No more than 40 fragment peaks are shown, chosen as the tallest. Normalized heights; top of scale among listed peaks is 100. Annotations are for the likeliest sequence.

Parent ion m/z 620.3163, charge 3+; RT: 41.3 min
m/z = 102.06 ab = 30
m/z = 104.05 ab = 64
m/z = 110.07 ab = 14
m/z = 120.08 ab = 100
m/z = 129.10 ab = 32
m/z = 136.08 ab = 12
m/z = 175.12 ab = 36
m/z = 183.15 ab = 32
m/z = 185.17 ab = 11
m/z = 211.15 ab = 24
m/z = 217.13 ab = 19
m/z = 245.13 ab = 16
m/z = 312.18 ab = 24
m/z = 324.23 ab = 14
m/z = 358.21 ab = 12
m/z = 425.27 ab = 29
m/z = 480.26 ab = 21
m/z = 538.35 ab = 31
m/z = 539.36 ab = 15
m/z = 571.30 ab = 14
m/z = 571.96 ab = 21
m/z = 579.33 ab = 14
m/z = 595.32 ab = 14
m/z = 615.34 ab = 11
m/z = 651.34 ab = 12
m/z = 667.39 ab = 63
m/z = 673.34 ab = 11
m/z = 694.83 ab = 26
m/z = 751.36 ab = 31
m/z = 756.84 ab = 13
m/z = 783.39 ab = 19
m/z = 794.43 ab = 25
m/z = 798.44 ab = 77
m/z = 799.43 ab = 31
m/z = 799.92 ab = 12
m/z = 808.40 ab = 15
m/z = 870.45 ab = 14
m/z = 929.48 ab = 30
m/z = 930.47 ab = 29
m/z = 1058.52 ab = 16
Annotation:
175.12  y1 +R
312.18  y2 +H
425.27  y3 +L
538.35  y4 +L
667.39  y5 +E
798.44  y6 +M
929.48  y7 +M
1058.52  y8 +E
694.83  y11²⁺ +SDQ
751.36  y12²⁺ +L
571.30  y14³⁺ +PL
245.13  b2 +FP
358.21  b3 +L
930.47  b8
217.13  a2
183.15  int(PL-CO)
211.15  int(PL)
324.23  int(PLL)
102.06  Imm-E
104.05  Imm-M
110.07  Imm-H
120.08  Imm-F
Candidate sequences:
- FPLLSDQEMMELLHR	confident, 99%
Molecular formula: C82H131N21O24S2
Monoisotopic mass: 1857.9117 Da
Mass error: +8.2 ppm
Share of listed intensity explained: 71%
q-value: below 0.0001
Protein match: RNA polymerase sigma factor (DEACI_2546, A0A8S0XC67)
Observed mass: 1857.927 Da
Residues the ladder does not order: S5-Q7

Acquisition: Derived from Acididesulfobacillus acetoxydans. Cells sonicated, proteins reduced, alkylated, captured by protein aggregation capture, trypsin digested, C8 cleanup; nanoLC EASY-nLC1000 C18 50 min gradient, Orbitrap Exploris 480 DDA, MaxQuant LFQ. The sample: strain: DSM 29876; material: cells; medium: anoxic basal medium with glycerol and yeast extract; time: mid-exponential phase; treatment: sulfate as electron acceptor (20 mM sulfate). The protease used was trypsin. Instrument: Orbitrap Exploris 480 (fragmentation by HCD).